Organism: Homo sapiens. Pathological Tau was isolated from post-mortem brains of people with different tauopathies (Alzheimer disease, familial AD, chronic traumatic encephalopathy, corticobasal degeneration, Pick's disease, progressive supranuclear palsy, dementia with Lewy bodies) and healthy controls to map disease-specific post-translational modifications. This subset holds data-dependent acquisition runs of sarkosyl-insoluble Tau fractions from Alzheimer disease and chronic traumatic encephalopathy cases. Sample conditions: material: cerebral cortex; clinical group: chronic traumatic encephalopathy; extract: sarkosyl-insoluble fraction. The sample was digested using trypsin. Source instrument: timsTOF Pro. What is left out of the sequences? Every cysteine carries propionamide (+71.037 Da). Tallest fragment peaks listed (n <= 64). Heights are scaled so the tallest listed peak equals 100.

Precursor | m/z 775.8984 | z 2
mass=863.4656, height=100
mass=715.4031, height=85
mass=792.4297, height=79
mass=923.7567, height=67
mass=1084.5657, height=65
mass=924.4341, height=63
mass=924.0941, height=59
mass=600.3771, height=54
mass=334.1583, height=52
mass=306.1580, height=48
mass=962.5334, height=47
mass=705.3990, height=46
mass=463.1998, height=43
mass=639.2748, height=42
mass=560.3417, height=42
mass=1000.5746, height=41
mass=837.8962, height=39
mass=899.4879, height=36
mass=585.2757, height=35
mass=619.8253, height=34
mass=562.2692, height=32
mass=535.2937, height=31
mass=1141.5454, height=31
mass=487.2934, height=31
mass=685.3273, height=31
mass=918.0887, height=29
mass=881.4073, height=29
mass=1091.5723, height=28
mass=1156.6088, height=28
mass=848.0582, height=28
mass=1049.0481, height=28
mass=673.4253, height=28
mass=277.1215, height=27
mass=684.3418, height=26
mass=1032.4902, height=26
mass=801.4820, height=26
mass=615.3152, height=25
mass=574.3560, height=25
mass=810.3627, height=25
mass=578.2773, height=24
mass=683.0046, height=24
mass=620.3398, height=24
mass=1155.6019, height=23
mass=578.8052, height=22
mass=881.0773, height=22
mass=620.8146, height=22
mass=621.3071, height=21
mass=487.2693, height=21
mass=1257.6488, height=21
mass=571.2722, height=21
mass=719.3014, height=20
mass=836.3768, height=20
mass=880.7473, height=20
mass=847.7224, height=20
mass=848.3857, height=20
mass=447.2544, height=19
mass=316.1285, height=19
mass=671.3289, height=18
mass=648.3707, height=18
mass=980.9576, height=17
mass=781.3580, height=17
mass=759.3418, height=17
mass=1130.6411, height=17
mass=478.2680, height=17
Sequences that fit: {"YPLIIDPSGQATEF": "85%"}
PTMs: none | Chemical formula: C72H107N15O23 | Calculated mass: 1549.7664 Da | Error: +10.2 ppm | Share of listed intensity explained: 17% | Bond coverage: 6 of 13 | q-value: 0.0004 | Protein match: Cytoplasmic dynein 1 heavy chain 1 (DYNC1H1, Q14204) | Protein positions: 3586-3599 | Protein's organism: Homo sapiens | Neutral mass: 1549.782 Da | Residues whose order the peaks leave open: Y1-I4, P7-S8, G9-Q10, T12-F14
Peak identities:
mass=863.4656, height=100 (?)
mass=715.4031, height=85 (b6)
mass=792.4297, height=79 (?)
mass=923.7567, height=67 (?)
mass=1084.5657, height=65 (b10)
mass=924.4341, height=63 (?)
mass=924.0941, height=59 (?)
mass=600.3771, height=54 (b5)
mass=334.1583, height=52 (?)
mass=306.1580, height=48 (?)
mass=962.5334, height=47 (?)
mass=705.3990, height=46 (?)
mass=463.1998, height=43 (?)
mass=639.2748, height=42 (?)
mass=560.3417, height=42 (?)
mass=1000.5746, height=41 (?)
mass=837.8962, height=39 (?)
mass=899.4879, height=36 (b8)
mass=585.2757, height=35 (?)
mass=619.8253, height=34 (?)
mass=562.2692, height=32 (?)
mass=535.2937, height=31 (?)
mass=1141.5454, height=31 (?)
mass=487.2934, height=31 (b4)
mass=685.3273, height=31 (?)
mass=918.0887, height=29 (?)
mass=881.4073, height=29 (?)
mass=1091.5723, height=28 (?)
mass=1156.6088, height=28 (b11 M+1)
mass=848.0582, height=28 (?)
mass=1049.0481, height=28 (?)
mass=673.4253, height=28 (?)
mass=277.1215, height=27 (y2-H2O)
mass=684.3418, height=26 (?)
mass=1032.4902, height=26 (?)
mass=801.4820, height=26 (?)
mass=615.3152, height=25 (?)
mass=574.3560, height=25 (?)
mass=810.3627, height=25 (?)
mass=578.2773, height=24 (?)
mass=683.0046, height=24 (?)
mass=620.3398, height=24 (?)
mass=1155.6019, height=23 (b11)
mass=578.8052, height=22 (?)
mass=881.0773, height=22 (?)
mass=620.8146, height=22 (?)
mass=621.3071, height=21 (?)
mass=487.2693, height=21 (?)
mass=1257.6488, height=21 (?)
mass=571.2722, height=21 (?)
mass=719.3014, height=20 (?)
mass=836.3768, height=20 (y8)
mass=880.7473, height=20 (?)
mass=847.7224, height=20 (?)
mass=848.3857, height=20 (?)
mass=447.2544, height=19 (?)
mass=316.1285, height=19 (?)
mass=671.3289, height=18 (?)
mass=648.3707, height=18 (?)
mass=980.9576, height=17 (?)
mass=781.3580, height=17 (?)
mass=759.3418, height=17 (?)
mass=1130.6411, height=17 (?)
mass=478.2680, height=17 (?)